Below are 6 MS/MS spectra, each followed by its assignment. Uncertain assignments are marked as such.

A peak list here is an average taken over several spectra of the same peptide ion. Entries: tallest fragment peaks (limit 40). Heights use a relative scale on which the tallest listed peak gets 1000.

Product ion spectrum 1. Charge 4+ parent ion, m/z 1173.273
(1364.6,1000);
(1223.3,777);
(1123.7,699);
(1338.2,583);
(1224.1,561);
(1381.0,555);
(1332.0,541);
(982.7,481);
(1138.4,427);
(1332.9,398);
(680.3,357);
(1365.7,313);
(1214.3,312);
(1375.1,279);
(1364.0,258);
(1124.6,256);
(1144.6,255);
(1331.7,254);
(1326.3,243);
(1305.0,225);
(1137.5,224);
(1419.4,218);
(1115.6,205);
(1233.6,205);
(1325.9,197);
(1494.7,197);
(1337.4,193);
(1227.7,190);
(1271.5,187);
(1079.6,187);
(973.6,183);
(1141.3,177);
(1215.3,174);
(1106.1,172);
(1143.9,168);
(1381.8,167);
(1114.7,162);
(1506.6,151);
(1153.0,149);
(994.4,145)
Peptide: TNPNHPTLWRPEYGSYMIEGTPGQPYGGTMSEFNTVEDNM(+15.99)R 90%
Elemental formula: C203H297N55O68S3; Protein match: Glutamate--cysteine ligase catalytic subunit (Gclc, P19468)
Assignments:
680.3 → y5+
982.7 → y17++
994.4 → y8+
1079.6 → b18++
1114.7 → y20-H2O++
1123.7 → y20++
1141.3 → y9+ or b31+++
1143.9 → b19++
1214.3 → b21-H2O++
1223.3 → b21++
1271.5 → b22++
1364.6 → b24++
1381.0 → b37+++

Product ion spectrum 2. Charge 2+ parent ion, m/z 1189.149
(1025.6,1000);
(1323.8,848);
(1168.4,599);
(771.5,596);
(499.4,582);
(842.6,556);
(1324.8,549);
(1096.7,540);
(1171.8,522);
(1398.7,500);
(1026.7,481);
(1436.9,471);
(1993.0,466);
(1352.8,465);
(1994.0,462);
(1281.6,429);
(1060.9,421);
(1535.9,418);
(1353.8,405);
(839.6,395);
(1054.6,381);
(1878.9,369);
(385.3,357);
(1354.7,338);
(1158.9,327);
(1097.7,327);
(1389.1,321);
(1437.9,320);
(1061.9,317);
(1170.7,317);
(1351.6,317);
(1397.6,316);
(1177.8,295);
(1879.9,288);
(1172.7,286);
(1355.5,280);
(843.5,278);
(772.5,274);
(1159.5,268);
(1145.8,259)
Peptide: SGLPLC(+57.02)DVVINLAGENILNPLR 99%
Elemental formula: C104H177N29O32S
Assignments:
385.3 → y3+
499.4 → y4+
839.6 → y7+
842.6 → b8+
843.5 → b8+ M+1
1025.6 → y9+
1026.7 → y9+ M+1
1054.6 → b10+
1060.9 → y19++
1096.7 → y10+
1097.7 → y10+ M+1
1145.8 → y21++
1281.6 → b12+
1323.8 → y12+
1324.8 → y12+ M+1
1352.8 → b13+
1353.8 → b13+ M+1
1436.9 → y13+
1437.9 → y13+ M+1
1535.9 → y14+
1878.9 → b18+
1879.9 → b18+ M+1
1993.0 → b19+
1994.0 → b19+ M+1

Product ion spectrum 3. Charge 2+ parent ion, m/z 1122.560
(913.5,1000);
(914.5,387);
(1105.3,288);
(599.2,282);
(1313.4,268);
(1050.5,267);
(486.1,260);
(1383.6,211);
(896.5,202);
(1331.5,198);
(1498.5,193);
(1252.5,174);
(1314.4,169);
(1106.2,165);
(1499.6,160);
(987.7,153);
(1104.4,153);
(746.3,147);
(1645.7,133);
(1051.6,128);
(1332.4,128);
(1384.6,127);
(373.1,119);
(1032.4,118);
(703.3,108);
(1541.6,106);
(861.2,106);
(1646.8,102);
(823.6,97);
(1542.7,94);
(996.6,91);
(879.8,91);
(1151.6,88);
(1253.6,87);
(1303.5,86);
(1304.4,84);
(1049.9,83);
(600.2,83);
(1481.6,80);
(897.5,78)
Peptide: Q(-17.03)NFLLFDMTTHPLTNNNIK 99%
Elemental formula: C101H154N26O30S; Protein match: Golgi phosphoprotein 3 (Golph3, Q9ERE4)
Assignments:
373.1 → b3+
486.1 → b4+
599.2 → b5+
600.2 → b5+ M+1
703.3 → y6+
746.3 → b6+
823.6 → y14++
861.2 → b7+
879.8 → y15++
913.5 → y8+
914.5 → y8+ M+1
1032.4 → y9-H2O+
1050.5 → y9+
1051.6 → y9+ M+1
1151.6 → y10+
1252.5 → y11+
1253.6 → y11+ M+1
1303.5 → a11+
1331.5 → b11+
1332.4 → b11+ M+1
1383.6 → y12+
1384.6 → y12+ M+1
1481.6 → y13-NH3+
1498.5 → y13+
1499.6 → y13+ M+1
1541.6 → b13+
1542.7 → b13+ M+1
1645.7 → y14+
1646.8 → y14+ M+1

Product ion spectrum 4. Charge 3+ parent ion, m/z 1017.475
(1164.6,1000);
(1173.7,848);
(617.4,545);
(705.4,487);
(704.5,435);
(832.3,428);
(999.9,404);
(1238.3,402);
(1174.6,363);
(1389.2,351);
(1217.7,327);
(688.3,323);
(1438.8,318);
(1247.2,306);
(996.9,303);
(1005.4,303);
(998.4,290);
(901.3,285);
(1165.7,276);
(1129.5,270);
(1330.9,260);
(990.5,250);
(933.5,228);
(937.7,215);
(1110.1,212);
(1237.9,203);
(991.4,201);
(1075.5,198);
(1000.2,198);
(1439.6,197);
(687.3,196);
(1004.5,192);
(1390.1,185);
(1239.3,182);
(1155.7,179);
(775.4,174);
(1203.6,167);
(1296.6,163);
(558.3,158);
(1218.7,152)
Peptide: NSGLWFPVDPGADASLC(+57.02)GMAATGASGTNAVR 90%
Elemental formula: C129H200N38O44S2
Assignments:
558.3 → b5+
617.4 → y6+
687.3 → b6-H2O+ or y7-NH3+
688.3 → b6-NH3+
704.5 → y7+
705.4 → b6+
775.4 → y8+
832.3 → y9+
901.3 → b8+
933.5 → y10+
998.4 → b9-H2O+
1004.5 → y11+
1075.5 → y12+ or y23++
1110.1 → b22++
1129.5 → b23-H2O++
1173.7 → y25++
1217.7 → b25++
1247.2 → y26++
1296.6 → b27++
1389.2 → b29++
1438.8 → b30++

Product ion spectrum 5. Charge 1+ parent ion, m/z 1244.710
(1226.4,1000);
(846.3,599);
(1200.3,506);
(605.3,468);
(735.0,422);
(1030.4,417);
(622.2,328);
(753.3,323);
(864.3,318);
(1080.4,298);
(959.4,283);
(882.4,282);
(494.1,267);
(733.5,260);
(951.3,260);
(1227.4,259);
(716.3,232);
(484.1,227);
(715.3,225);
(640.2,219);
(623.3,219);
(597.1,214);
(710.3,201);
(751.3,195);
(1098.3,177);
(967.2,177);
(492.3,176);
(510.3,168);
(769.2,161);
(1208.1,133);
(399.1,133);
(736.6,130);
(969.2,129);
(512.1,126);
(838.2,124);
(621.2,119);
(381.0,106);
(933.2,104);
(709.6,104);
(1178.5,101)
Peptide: TLAILQIESEK 99%
Elemental formula: C55H97N13O19
Assignments:
399.1 → b4+
494.1 → b5-H2O+
512.1 → b5+
605.3 → y5+
622.2 → b6-H2O+
640.2 → b6+
715.3 → y6-H2O+
753.3 → b7+
846.3 → y7+
864.3 → b8-H2O+
882.4 → b8+
959.4 → y8+
1030.4 → y9+
1080.4 → b10-H2O+

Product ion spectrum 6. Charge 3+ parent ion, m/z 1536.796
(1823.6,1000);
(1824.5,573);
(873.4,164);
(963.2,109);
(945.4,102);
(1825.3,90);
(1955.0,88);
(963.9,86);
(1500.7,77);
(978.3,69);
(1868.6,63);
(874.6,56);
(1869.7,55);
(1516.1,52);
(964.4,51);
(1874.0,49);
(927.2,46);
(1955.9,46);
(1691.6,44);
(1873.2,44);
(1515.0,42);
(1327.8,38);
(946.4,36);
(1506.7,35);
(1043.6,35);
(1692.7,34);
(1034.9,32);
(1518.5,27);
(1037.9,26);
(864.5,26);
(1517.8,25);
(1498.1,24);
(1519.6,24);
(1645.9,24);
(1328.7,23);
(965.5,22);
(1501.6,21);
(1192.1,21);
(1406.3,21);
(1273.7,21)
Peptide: TGATASVIYVPPPFAAAAINEAIDAEIPLVVC(+57.02)ITEGIPQQDMVR 60%
Assignments:
864.5 → b9+
873.4 → y7+
874.6 → y7+ M+1
945.4 → b10-H2O+
946.4 → b10-H2O+ M+1
963.2 → b10+
978.3 → y17++
1043.6 → y9+
1192.1 → y21++
1273.7 → y11+
1327.8 → b27++
1498.1 → y27++
1645.9 → y14+
1823.6 → y34++
1868.6 → b37++
1873.2 → y35++
1955.0 → y17+
1955.9 → y17+ M+1

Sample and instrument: Sample species: Rattus norvegicus. Fragmentation used: CID. Fragments were measured at unit resolution, so match them within 0.5 m/z.